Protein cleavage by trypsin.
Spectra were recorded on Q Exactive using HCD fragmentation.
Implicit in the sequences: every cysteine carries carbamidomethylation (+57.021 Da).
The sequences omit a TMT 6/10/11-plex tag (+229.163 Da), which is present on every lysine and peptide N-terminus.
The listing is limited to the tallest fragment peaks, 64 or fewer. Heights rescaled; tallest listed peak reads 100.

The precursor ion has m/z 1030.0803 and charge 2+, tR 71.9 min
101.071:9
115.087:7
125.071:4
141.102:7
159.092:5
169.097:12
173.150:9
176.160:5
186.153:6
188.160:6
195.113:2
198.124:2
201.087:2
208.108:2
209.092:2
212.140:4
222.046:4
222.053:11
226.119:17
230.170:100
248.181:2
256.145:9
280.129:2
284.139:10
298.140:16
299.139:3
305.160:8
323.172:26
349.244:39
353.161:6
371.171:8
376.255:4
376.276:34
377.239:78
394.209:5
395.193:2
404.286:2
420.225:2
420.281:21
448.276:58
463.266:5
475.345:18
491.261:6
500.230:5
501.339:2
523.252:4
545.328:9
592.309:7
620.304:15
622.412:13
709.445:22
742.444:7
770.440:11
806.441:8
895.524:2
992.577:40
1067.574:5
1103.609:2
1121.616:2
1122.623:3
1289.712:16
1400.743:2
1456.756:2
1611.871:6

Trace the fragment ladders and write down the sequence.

Precursor m/z 1030.0803, charge 2+, neutral mass 2058.146 Da.

y series read C-terminus first; origin at water plus a proton (19.018):
y1 376.276: +357.258 = K(+229.16)
y2 475.345: +99.069 = V
y3 622.412: +147.067 = F
y4 709.445: +87.033 = S
y5 895.524: +186.079 = W
y6 992.577: +97.053 = P
y7 1121.616: +129.039 = E
y9 1289.712: +168.096 = a gap that fits A + P (order open)
y ion 1611.871: +322.159 = a gap, left open
Difference between MH+ and the last y ion: 447.28 = a gap that fits A + F, after taking off the terminal +229.16 (order open)

b series read N-terminus first; origin at a proton (1.007):
b1 377.239: +376.232 = F with the terminal +229.16
b2 448.276: +71.037 = A
b3 545.328: +97.052 = P
b5 770.440: +225.112 = a gap that fits P + Q (order open)
b ion 1067.574: +297.134 = a gap, left open

The steps fix FAP<gap 225.112><gap 168.096>EPWSFVK, where a mass stands for residues that they leave open.

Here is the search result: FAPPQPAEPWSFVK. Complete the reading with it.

225.112 Da is PQ, whose residues add up to 225.111.
168.096 Da is PA, whose residues add up to 168.090.
The whole peptide comes to 2058.134 Da, against 2058.146 measured.

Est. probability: 99%
Identified fragments: 101.071 is Imm-Q, 141.102 is int. AP-CO, 159.092 is Imm-W, 169.097 is int. AP, 195.113 is int. PP, 198.124 is int. PQ-CO, 201.087 is int. AE, 226.119 is int. PQ, 230.170 is cleaved tag, 256.145 is int. PW-CO, 280.129 is int. PAE-H2O, 284.139 is int. PW, 298.140 is int. PAE, 323.172 is int. PPQ, 349.244 is a1, 353.161 is int. PWS-H2O, 371.171 is int. PWS, 376.276 is y1, 377.239 is b1, 394.209 is int. APPQ, 395.193 is int. PAEP, 420.225 is int. PPQP, 420.281 is a2, 448.276 is b2, 475.345 is y2, 491.261 is int. PPQPA, 523.252 is int. PQPAE, 545.328 is b3, 620.304 is int. PPQPAE, 622.412 is y3, 709.445 is y4, 742.444 is a5, 770.440 is b5, 806.441 is y12^2, 895.524 is y5, 992.577 is y6, 1067.574 is b8, 1103.609 is y7-H2O, 1121.616 is y7, 1289.712 is y9, 1400.743 is y10-NH3, 1611.871 is y12